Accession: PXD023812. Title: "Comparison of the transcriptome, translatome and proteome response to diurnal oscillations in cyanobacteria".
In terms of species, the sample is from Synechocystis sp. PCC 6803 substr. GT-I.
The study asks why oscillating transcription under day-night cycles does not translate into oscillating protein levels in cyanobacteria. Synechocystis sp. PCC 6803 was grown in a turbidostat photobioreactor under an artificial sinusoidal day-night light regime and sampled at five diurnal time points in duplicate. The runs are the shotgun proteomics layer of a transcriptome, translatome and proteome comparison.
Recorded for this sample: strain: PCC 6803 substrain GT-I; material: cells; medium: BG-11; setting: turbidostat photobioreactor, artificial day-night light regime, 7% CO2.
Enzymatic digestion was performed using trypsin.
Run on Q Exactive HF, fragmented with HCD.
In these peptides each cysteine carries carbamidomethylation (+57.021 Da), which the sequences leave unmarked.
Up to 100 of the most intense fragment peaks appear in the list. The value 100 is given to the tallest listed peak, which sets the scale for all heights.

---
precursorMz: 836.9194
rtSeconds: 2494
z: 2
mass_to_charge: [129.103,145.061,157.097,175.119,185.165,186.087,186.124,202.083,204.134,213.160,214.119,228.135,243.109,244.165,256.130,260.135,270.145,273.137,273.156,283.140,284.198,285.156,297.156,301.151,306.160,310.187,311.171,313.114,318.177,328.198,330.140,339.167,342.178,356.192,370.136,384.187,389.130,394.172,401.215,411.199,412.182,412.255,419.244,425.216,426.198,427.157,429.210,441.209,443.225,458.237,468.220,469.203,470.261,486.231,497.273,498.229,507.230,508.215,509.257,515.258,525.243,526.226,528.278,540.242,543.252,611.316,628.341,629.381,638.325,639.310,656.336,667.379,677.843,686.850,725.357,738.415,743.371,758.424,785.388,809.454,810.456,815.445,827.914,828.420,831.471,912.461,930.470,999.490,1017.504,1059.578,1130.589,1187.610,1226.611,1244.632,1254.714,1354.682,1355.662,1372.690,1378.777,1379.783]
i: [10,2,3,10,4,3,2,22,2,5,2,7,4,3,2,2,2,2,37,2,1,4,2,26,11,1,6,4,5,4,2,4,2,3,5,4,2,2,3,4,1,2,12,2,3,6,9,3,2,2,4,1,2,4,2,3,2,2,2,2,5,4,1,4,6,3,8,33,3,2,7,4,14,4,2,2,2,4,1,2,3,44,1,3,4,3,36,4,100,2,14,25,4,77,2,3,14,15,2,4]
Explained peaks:
129.10: int(GV-CO)
145.06: b2
157.10: int(GV)
175.12: y1
186.09: int(QG)
202.08: b3
214.12: int(GGV)
228.14: int(VQ)
243.11: int(QGG)
273.16: a4
283.14: b4-H2O
285.16: int(GVQ)
301.15: b4
306.16: y2
342.18: int(GGVQ)
356.19: int(QGGI)
389.13: int(SN(deam)GE)
401.22: a5
411.20: b5-H2O
412.18: b5-NH3
419.24: y3
429.21: b5
458.24: a6
468.22: b6-H2O
469.20: b6-NH3
486.23: b6
509.26: y9++
515.26: a7
525.24: b7-H2O
526.23: b7-NH3
543.25: b7
628.34: a8
629.38: y5
638.33: b8-H2O
639.31: b8-NH3
656.34: b8
677.84: y13-H2O++
686.85: y13++
725.36: b9-H2O
743.37: b9
758.42: y6
815.45: y7
827.91: precursor-H2O++
912.46: y8-H2O
930.47: y8
999.49: y9-H2O
1017.50: y9
1130.59: y10
1187.61: y11
1226.61: y12-H2O
1244.63: y12
1354.68: y13-H2O
1355.66: y13-NH3
1372.69: y13
What it could be:
1) SGGVQGGISN(deam)GEPIIMR (confidence 99%)
Mods: deamidation on N10
Molecular formula: C69H117N21O25S
Theoretical neutral mass: 1671.8250 Da
Matched intensity: 83%
Cleavages seen: 14 of 16
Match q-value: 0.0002
Species: Synechocystis sp.
Precursor neutral mass: 1671.824 Da